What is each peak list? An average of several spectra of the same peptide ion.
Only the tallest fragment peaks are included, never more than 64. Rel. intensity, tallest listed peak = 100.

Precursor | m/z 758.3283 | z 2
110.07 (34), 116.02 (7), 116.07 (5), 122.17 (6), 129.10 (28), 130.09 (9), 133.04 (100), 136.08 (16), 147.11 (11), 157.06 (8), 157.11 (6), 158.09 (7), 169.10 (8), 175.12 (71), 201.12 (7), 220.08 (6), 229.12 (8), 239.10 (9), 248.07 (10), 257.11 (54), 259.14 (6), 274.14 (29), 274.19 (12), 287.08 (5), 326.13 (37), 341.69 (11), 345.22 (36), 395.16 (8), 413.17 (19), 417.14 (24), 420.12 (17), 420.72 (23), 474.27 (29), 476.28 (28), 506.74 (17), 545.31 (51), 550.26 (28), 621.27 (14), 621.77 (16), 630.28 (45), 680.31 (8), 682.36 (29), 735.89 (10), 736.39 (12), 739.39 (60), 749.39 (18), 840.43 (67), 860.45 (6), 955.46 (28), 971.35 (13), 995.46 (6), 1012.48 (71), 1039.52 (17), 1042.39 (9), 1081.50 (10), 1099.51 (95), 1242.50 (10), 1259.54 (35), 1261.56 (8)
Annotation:
| m/z | ion |
|---|---|
| 110.07 | H immonium |
| 133.04 | C(cam) immonium |
| 157.11 | y1-18 |
| 158.09 | y1-17 |
| 175.12 | y1 |
| 220.08 | C(cam)S-28 internal |
| 229.12 | a2 |
| 239.10 | b2-18 |
| 248.07 | C(cam)S internal |
| 257.11 | b2 |
| 274.19 | y2 |
| 345.22 | y3 |
| 417.14 | b3 |
| 420.12 | C(cam)SGD internal |
| 420.72 | y8^2 |
| 474.27 | y4 |
| 506.74 | y10^2 |
| 545.31 | y5 |
| 550.26 | y11^2 |
| 621.27 | y12-18^2 |
| 621.77 | y12-17^2 |
| 630.28 | y12^2 |
| 682.36 | y6 |
| 739.39 | y7 |
| 840.43 | y8 |
| 955.46 | y9 |
| 971.35 | b9 |
| 995.46 | y10-17 |
| 1012.48 | y10 |
| 1042.39 | b10 |
| 1081.50 | y11-18 |
| 1099.51 | y11 |
| 1259.54 | y12 |
Peptide: (fo)-EVC(cam)SGDTGHAEAVR [very high]
Modifications: formylation on the N-terminus and carbamidomethylation on C3 | Molecular formula: C59H94N20O25S | Calculated monoisotopic mass: 1514.6420 Da | Taxon: Escherichia coli | Order taken from the database: E1-V2

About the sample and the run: Source organism: Escherichia coli. Fragmented by HCD.